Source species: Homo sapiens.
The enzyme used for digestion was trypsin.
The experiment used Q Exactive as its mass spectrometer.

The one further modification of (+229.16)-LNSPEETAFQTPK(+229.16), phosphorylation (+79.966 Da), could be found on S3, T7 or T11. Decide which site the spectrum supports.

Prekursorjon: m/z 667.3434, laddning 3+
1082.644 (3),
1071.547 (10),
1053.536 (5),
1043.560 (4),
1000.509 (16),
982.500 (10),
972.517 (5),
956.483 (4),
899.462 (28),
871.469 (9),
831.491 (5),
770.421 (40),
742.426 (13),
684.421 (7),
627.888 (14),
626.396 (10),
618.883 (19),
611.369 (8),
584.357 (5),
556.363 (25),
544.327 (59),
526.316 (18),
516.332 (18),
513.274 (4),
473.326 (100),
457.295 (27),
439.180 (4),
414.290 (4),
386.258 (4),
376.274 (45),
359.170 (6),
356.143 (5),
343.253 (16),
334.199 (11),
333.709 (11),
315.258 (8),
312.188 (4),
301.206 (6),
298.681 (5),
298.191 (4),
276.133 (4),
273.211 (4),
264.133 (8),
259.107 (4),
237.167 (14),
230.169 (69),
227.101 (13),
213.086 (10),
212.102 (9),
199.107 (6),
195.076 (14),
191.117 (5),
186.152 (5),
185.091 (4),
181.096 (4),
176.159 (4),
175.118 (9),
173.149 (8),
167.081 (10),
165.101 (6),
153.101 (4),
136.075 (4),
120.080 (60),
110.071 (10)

T11 fits b7+ at 1000.509 and b8+ at 1071.547; the alternative, T7, fails to. The signal assigned to b3+ at 544.327, b5+ at 770.421 and b6+ at 899.462 is compatible with T11 and not with S3. Site assignment: T11 ((+229.16)-LNSPEETAFQT(+79.97)PK(+229.16)).

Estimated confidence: 99%
Annotation: y2+ = 473.326 | whole tag = 230.169 | F immonium = 120.080 | b3+ = 544.327 | y1+ = 376.274 | b5+ = 770.421 | b6+ = 899.462 | b2+ = 457.295 | y3-H3PO4+ = 556.363 | b3-H2O+ = 526.316 | a3+ = 516.332 | b7+ = 1000.509 | b1+ = 343.253 | y2++ = 237.167 | internal PE = 227.101 | a5+ = 742.426 | b8+ = 1071.547 | internal SP-H2O = 167.081 | b7-H2O+ = 982.500 | a6+ = 871.469 | a1+ = 315.258 | y4-H3PO4+ = 684.421 | internal PE-CO = 199.107 | internal PEE = 356.143 | a7+ = 972.517 | y5-H3PO4+ = 831.491 | b8-H2O+ = 1053.536 | internal FQ = 276.133 | internal SP = 185.091